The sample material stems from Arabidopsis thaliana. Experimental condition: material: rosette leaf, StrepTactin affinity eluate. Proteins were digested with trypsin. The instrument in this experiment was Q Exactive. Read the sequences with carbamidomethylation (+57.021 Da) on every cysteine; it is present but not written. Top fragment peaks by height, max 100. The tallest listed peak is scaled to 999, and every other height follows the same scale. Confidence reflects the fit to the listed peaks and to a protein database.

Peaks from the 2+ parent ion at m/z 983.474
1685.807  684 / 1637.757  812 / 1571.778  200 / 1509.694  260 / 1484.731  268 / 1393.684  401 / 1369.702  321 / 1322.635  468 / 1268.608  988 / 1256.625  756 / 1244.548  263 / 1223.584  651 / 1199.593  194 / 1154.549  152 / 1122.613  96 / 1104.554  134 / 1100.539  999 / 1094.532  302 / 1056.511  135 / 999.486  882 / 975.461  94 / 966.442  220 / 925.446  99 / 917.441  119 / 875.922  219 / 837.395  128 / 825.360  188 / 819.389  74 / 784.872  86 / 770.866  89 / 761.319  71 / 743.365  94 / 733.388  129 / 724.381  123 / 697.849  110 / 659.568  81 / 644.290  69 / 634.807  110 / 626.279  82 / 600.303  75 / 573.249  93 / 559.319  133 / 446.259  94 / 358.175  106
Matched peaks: y4+ (446.26); y7+ (837.40); y8+ (966.44); y9+ (1094.53); y10+ (1223.58); y11+ (1322.64); y12+ (1393.68); y14+ (1637.76); y14++ (819.39); y15++ (875.92); b5+ (573.25); b6+ (644.29); b7+ (743.37); b11+ (1244.55); b14++ (825.36); b6-H2O+ (626.28)
Proposed peptide: SQLEDAVEKEDFEEAVK 99%
Mods: none; Backbone bonds with an ion: 11 of 16; Observed mass: 1964.933 Da; Stretches of unproven order: S1-Q2, E4-D5, F12-E13, A15-K17